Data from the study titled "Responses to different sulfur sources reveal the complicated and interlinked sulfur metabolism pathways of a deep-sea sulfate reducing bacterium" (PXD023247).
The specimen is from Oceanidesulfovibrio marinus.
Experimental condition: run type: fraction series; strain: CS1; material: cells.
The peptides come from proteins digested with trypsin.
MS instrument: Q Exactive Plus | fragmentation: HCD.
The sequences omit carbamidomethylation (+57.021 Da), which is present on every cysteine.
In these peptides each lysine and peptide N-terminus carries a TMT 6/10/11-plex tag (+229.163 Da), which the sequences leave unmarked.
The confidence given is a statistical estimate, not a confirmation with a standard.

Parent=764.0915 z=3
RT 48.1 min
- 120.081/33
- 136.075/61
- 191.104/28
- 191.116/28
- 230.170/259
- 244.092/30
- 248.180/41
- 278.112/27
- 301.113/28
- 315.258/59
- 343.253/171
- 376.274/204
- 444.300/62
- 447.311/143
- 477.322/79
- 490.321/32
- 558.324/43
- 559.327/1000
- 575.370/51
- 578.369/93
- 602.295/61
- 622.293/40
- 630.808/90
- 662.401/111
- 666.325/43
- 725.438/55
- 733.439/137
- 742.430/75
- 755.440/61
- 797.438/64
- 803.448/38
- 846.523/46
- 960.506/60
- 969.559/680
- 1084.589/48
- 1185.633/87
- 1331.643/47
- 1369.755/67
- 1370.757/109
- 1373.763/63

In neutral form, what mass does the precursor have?
Multiplying (m/z − 1.00728) by 3 gives a neutral mass of 2289.253 Da.

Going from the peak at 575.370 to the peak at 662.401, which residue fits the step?
Delta = 87.031; match: serine (S) (residue mass 87.032).

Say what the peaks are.
376.274 [y1 +K], 447.311 [y2 +A], 575.370 [y3 +Q], 662.401 [y4 +S], 733.439 [y5 +A], 846.523 [y6 +I], 490.321 [b2 +FI], 797.438 [b5 +SGY], 960.506 [b6 +Y], 1331.643 [b10], 301.113 [int NEG], 120.081 [immonium F], 136.075 [immonium Y], 230.170 [whole tag]

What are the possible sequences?
FISGYYNEGALIASQAK (very strong)

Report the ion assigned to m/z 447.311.
Ion y2 is the peak at m/z 447.311: the last 2 residues (AK), charge 1+.

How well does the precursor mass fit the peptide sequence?
Since the calculated m/z is 764.0876, the error works out to +5.1 ppm.